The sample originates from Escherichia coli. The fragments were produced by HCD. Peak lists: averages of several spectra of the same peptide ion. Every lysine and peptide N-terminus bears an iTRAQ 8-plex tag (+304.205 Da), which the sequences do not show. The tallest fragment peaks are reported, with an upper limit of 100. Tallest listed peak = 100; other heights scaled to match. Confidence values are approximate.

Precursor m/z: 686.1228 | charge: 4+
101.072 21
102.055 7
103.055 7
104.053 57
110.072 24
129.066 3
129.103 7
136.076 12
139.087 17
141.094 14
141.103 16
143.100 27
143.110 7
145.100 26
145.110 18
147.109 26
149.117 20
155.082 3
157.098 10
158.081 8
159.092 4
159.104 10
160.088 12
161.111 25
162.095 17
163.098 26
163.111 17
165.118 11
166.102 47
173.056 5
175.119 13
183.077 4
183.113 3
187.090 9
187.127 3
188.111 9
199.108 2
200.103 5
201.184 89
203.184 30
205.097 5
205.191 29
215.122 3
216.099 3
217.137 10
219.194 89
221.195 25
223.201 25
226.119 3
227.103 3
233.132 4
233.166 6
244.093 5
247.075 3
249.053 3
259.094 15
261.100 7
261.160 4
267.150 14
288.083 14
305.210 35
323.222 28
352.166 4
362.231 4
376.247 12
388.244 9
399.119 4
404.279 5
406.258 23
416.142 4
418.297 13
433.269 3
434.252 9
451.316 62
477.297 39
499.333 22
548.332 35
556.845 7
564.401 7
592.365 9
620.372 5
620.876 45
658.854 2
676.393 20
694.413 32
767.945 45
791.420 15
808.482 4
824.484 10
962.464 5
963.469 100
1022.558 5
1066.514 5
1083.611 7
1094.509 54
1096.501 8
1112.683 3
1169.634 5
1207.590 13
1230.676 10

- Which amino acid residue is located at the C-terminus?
  Lysine, written K.

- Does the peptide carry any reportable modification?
  No modification to report.

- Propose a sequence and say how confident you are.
  * TAAQDGDMIFFGADNKK, probability 99%

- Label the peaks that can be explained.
  451.32 = y1+, 499.33 = y3++, 1112.68 = y4+, 556.85 = y4++, 592.37 = y5++, 620.88 = y6++, 694.41 = y7++, 767.95 = y8++, 824.48 = y9++, 406.26 = b1+, 477.30 = b2+, 548.33 = b3+, 676.39 = b4+, 791.42 = b5+, 963.47 = b7+, 1094.51 = b8+, 1207.59 = b9+, 1066.51 = a8+, 244.09 = internal GAD, 288.08 = internal DGD, 352.17 = internal FFG, 416.14 = internal QDGD, 101.07 = imm Q, 104.05 = imm M, 305.21 = intact tag

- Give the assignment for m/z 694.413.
  What appears at m/z 694.413 is y7++, namely the last 7 residues (FGADNKK), charge 2+.